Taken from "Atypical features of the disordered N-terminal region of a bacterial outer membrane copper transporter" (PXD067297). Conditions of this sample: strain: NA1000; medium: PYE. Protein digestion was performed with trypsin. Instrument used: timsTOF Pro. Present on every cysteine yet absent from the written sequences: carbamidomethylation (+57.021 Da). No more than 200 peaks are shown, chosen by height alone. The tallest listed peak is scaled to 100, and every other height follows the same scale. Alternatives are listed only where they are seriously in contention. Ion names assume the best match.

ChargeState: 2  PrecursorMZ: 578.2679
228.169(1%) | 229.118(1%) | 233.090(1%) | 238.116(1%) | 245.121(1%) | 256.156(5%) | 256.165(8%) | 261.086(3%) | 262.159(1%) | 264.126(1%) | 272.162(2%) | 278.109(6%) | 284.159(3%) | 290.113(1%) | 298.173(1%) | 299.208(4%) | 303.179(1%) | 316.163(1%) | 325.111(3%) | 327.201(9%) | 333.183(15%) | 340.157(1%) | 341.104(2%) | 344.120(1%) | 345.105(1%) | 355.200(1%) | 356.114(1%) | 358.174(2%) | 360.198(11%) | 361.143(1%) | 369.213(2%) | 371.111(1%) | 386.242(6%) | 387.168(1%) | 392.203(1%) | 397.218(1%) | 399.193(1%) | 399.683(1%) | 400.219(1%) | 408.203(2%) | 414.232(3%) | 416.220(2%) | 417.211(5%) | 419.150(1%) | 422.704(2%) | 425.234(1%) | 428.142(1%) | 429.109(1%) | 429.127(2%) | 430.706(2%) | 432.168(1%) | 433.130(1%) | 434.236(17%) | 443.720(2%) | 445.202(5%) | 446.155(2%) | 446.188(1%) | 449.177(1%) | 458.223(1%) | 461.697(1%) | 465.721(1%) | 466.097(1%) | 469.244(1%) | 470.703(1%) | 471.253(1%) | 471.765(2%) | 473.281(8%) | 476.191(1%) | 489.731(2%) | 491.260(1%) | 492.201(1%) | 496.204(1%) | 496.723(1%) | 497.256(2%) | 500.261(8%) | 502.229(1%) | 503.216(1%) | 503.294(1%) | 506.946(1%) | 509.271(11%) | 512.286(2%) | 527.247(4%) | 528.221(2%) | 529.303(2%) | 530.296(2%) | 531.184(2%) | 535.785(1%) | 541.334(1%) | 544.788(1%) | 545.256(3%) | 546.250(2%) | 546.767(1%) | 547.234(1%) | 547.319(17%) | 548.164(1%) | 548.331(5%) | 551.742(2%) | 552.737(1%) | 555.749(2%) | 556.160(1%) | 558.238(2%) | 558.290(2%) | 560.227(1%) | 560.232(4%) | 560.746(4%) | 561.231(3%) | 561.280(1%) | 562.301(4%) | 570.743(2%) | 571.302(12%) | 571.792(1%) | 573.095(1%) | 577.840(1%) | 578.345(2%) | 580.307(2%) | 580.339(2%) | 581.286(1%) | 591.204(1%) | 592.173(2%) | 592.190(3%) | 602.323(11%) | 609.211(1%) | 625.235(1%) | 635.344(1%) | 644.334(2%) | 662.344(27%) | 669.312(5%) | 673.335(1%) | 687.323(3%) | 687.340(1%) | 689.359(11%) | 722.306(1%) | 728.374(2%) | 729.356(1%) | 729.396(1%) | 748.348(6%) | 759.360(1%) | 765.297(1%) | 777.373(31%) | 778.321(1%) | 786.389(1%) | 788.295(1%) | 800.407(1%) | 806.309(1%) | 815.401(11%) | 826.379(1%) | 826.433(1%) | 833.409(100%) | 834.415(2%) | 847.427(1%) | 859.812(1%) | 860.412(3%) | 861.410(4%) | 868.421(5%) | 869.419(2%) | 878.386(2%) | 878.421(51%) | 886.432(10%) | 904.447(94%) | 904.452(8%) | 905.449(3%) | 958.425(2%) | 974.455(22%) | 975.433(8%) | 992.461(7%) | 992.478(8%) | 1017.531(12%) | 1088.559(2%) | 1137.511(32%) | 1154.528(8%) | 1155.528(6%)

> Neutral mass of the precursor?
Neutral mass = 2 × (m/z − 1.00728) = 1154.521 Da.

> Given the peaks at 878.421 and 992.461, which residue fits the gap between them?
Difference 114.040, in line with asparagine (N) (residue mass 114.043).

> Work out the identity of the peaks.
333.18 → y3 +ASR
434.24 → y4 +T
547.32 → y5 +L
662.34 → y6 +D
777.37 → y7 +D
878.42 → y8 +T
992.46 → y9 +N
278.11 → b2 +YN
609.21 → b5 +TDD
722.31 → b6 +L
245.12 → y2-17
316.16 → y3-17
416.22 → y4-18
417.21 → y4-17
529.30 → y5-18
530.30 → y5-17
644.33 → y6-18
759.36 → y7-18
860.41 → y8-18
861.41 → y8-17
430.71 → y8-18^2
974.46 → y9-18
975.43 → y9-17
261.09 → b2-17
361.14 → b3-18
591.20 → b5-18
592.19 → b5-17
806.31 → b7-17
1155.53 → parent

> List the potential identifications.
YNTDDLTASR
Probability: 0.99

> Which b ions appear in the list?
b2, b5 and b6.

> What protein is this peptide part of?
TonB-dependent outer membrane receptor (CCNA_02106, A0A0H3C874), residues 280 to 289.

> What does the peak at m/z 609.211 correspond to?
m/z 609.211 = b5; the first 5 residues (YNTDD), charge 1+.

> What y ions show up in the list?
y3, y4, y5, y6, y7, y8 and y9.